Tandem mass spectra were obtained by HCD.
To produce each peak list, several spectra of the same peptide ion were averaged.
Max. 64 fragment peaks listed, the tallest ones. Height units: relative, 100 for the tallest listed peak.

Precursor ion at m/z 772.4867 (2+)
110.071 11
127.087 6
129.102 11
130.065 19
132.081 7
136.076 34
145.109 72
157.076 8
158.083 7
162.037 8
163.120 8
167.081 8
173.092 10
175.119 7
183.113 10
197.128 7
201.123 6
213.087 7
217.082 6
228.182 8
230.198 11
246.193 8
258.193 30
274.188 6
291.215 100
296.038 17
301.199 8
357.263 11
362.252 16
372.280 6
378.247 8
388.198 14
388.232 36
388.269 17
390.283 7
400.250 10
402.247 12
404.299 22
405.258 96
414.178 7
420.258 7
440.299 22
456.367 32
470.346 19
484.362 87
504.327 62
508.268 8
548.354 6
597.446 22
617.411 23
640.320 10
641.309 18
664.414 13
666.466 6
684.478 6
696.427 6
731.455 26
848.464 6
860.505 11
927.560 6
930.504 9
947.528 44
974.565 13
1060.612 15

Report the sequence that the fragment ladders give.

Charge 2+ and m/z 772.4867 put the neutral mass of the precursor at 1542.959 Da.

y series, C-terminal residue first, counted from water plus a proton (19.018):
y1 291.215: +272.197 = K(+144.10)
y2 405.258: +114.043 = N
y3 504.327: +99.069 = V
y4 617.411: +113.084 = L/I
y5 731.455: +114.044 = N
y7 947.528: +216.073 = maybe D + T, or E + S; order not shown
y8 1060.612: +113.084 = L/I
Final y -> MH+: 483.35 = unidentified residues

Reading the b ions from the N-terminus, with a proton (1.007) as the start:
b1 258.193: +257.186 = L/I with the terminal +144.10
b3 484.362: +226.169 = a gap consistent with L/I + L/I
b4 597.446: +113.084 = L/I
b5 684.478: +87.032 = S
b7 927.560: +243.082 = maybe D + Q, or E + N, or G + W; order not shown

The complement of y 731.455 lies 129.04 from b 684.478: E

Combined: [iTRAQ4plex]-L[226.169]LSENLVNK[iTRAQ4plex]. These steps give only the mass of each gap. Read L as L or I.

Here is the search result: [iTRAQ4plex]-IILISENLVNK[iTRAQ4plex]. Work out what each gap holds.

- IL: calculated 226.168, observed 226.169
Calculated mass 1542.959 Da; observed 1542.959 Da.

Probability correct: 99%
What each peak is: 291.215 y1; 405.258 y2; 504.327 y3; 617.411 y4; 731.455 y5; 947.528 y7; 1060.612 y8; 258.193 b1; 484.362 b3; 597.446 b4; 684.478 b5; 927.560 b7; 274.188 y1-NH3; 388.232 y2-NH3; 930.504 y7-NH3; 666.466 b5-H2O; 230.198 a1; 456.367 a3; 183.113 internal-IS-H2O; 201.123 internal-IS; 217.082 internal-SE; 145.109 cleaved tag